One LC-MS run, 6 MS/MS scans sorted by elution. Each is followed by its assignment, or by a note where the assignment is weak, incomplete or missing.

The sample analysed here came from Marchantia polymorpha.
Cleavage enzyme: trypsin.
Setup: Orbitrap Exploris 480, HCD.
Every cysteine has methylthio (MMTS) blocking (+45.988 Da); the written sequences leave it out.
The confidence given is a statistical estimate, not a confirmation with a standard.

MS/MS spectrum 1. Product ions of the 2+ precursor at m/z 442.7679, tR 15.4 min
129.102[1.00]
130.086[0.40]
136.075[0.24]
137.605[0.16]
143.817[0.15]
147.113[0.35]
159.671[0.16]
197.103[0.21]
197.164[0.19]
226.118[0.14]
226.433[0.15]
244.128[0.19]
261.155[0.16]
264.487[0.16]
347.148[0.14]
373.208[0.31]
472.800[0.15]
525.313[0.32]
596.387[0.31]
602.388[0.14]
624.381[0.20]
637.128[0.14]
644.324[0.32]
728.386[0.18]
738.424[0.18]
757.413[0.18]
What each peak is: y1 +K 147.113, y2 +N 261.155, b4 525.313, b5 +V 624.381, b6 +N 738.424, y1-H2O 129.102, y1-NH3 130.086, y2-NH3 244.128, a5 596.387
Peptide: KLPWVNK
Match confidence: 0.40
Close rivals: -

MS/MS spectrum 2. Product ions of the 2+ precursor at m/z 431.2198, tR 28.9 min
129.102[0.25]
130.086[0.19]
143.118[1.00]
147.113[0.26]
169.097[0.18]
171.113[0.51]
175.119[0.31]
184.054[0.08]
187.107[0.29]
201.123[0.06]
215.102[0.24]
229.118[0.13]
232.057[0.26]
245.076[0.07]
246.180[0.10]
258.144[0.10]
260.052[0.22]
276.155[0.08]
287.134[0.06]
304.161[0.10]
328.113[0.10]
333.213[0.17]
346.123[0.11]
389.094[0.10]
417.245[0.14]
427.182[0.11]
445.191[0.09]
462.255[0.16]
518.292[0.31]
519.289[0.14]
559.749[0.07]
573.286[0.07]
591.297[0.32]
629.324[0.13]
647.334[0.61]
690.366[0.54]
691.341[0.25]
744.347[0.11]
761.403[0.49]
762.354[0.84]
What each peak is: y1 +R 175.119, y2 +E 304.161, y3 +I 417.245, y4 +T 518.292, y5 +E 647.334, y6 +D 762.354, b2 +VD 215.102, b4 +ET 445.191, y2-NH3 287.134, y5-H2O 629.324, y6-H2O 744.347, b4-H2O 427.182, a2 187.107, DET-H2O internal 328.113, DET internal 346.123
Peptide: VDETIER
Match confidence: 0.99
Close rivals: -

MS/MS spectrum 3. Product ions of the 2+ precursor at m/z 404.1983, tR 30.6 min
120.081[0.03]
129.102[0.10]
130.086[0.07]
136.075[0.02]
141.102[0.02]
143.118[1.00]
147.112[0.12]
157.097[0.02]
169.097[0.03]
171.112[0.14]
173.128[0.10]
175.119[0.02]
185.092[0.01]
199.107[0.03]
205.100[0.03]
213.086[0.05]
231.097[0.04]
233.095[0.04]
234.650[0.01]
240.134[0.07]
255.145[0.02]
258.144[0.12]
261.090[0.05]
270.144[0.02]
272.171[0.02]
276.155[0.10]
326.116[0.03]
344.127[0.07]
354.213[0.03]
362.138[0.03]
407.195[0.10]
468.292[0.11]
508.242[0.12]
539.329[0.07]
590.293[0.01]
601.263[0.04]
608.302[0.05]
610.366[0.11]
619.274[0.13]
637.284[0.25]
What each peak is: y1 +K 147.112, y2 +E 276.155, y3 +M 407.195, y4 +T 508.242, y5 +E 637.284, b2 +GI 171.112, y1-H2O 129.102, y1-NH3 130.086, y2-H2O 258.144, y5-H2O 619.274, a2 143.118, TM-CO internal 205.100, ET-H2O internal 213.086, ET internal 231.097, TM internal 233.095, ME internal 261.090, ETM-H2O internal 344.127, ETM internal 362.138
Peptide: GIETMEK
Match confidence: 0.90
Close rivals: -

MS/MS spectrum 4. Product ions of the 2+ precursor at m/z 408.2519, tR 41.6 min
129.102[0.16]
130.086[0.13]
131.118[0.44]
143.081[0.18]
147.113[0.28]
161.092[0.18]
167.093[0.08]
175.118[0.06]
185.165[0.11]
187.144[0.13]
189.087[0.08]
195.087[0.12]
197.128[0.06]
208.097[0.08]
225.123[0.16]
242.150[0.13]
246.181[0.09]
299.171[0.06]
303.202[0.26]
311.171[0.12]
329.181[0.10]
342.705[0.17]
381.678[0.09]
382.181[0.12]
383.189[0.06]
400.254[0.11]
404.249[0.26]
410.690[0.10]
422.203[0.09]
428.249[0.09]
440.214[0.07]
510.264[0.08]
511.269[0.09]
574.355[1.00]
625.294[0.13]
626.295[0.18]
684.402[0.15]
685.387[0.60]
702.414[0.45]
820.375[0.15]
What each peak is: y1 +K 147.113, y2 +V 246.181, y3 +G 303.202, y4 +T 404.249, y6 +GL 574.355, y7 +Q 702.414, b2 +IQ 242.150, b3 +G 299.171, y1-H2O 129.102, y1-NH3 130.086, y7-H2O 684.402, y7-NH3 685.387, y7-H2O++ 342.705, b2-NH3 225.123, GLTG internal 329.181
Peptide: IQGLTGVK
Match confidence: 0.99
Close rivals: -

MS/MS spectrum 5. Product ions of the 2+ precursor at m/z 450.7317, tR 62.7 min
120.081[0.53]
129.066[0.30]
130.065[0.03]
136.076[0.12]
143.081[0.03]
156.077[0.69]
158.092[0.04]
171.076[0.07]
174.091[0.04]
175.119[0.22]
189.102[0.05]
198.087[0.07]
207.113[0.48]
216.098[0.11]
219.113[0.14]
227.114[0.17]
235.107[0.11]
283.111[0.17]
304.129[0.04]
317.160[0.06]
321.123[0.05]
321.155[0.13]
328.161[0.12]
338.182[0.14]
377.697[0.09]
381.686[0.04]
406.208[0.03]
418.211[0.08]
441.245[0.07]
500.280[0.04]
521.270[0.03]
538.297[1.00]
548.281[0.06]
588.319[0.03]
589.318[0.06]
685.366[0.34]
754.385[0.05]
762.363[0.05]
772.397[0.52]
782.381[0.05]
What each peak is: y1 +R 175.119, y2 +Y 338.182, y4 +SL 538.297, y5 +F 685.366, y6 +S 772.397, b2 +GA 129.066, b3 +S 216.098, y1-NH3 158.092, y2-NH3 321.155, y4-NH3 521.270, y6-H2O 754.385, y6-H2O++ 377.697, b3-H2O 198.087, SF-CO internal 207.113, SF internal 235.107, F immonium 120.081, Y immonium 136.076
Peptide: GASFSLYR
Match confidence: 0.85
Close rivals: -

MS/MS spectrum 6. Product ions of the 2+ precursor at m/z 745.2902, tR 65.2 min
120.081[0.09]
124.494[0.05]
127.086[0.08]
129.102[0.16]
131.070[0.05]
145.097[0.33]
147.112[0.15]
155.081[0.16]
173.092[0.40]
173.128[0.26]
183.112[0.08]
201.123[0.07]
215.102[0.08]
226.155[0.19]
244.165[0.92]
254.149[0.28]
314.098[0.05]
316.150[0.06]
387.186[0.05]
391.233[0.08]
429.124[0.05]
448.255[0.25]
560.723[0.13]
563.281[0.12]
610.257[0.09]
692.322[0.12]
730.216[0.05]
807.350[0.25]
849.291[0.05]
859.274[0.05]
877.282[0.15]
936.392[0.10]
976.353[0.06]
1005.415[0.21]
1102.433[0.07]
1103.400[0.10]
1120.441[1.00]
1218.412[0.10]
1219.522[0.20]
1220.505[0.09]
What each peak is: none made
Peptide: no peptide assigned